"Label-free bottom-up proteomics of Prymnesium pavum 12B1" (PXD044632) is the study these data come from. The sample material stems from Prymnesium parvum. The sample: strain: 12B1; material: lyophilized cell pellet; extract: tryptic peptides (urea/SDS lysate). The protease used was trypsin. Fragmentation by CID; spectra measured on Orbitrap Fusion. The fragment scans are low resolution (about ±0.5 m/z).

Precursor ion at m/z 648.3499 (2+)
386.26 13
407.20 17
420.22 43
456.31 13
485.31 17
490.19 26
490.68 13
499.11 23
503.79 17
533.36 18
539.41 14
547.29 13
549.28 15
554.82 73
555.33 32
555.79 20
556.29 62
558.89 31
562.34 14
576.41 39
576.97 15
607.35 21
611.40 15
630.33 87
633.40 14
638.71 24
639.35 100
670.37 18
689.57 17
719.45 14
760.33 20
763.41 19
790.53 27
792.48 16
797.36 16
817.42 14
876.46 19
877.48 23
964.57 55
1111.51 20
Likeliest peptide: ALFSSTGVISWK
Confidence: 0.99
Mods: none
Error: -5.3 ppm
Cleavages seen: 7 of 11
Protein: PH domain-containing protein (AB1Y20_013523, A0AB34II38)
Protein's organism: Prymnesium parvum
Measured neutral mass: 1294.685 Da
Peak identities: parent-18^2 at 639.35; y10^2 at 556.29; y9 at 964.57; y3 at 420.22; y7 at 790.53; y8 at 877.48; b6 at 607.35; y10 at 1111.51; b8 at 763.41; b9 at 876.46; y4 at 533.36; y6 at 689.57